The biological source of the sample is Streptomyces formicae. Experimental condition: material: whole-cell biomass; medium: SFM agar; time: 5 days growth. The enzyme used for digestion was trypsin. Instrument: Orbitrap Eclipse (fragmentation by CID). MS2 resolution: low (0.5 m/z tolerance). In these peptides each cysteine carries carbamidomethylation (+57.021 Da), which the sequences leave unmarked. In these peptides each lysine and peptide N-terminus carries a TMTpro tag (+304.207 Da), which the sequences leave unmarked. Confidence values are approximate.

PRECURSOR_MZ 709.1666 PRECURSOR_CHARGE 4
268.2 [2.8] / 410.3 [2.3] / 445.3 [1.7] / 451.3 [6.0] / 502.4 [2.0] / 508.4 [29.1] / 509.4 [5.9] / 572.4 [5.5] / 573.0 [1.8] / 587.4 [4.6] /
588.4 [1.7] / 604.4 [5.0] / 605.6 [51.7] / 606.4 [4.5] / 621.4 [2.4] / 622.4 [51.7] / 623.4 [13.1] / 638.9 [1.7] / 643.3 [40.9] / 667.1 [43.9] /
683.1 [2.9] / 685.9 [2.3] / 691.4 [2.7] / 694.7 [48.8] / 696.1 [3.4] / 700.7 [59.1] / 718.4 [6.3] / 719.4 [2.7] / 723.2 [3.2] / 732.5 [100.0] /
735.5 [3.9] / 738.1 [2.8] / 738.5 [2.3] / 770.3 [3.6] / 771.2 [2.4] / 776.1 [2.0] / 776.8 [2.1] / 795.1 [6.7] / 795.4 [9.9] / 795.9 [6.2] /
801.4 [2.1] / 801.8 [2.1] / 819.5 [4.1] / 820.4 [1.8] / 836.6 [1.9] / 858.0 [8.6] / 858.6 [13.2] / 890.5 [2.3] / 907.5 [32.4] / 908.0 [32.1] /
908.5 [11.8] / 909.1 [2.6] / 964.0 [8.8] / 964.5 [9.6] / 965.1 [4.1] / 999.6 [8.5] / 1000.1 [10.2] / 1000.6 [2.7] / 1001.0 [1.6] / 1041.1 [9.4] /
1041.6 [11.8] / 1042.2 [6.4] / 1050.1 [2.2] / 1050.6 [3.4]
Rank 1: IAPPAGVEVHNPDLVLATLNGK, 90%
Modifications: only the fixed ones
Chemical formula: C116[13C]14H215N29[15N]4O36
Monoisotopic mass: 2832.6359 Da
Share of listed intensity explained: 25%
Cleavages seen: 9 of 21
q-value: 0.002
Species: Streptomyces formicae
Termini: one end was not made by the enzyme
Residues the ladder does not order: I1-N11, P12-L14
Annotated peaks: 451.3 [y1]; 508.4 [y2]; 622.4 [y3]; 735.5 [y4]; 836.6 [y5]; 723.2 [y11^2]; 858.0 [b14^2]; 908.0 [b15^2]; 964.5 [b16^2]; 999.6 [b17^2]; 604.4 [y3-18]; 819.5 [y5-17]; 509.4 [y2 isotope]; 623.4 [y3 isotope]; 820.4 [y5-17 isotope]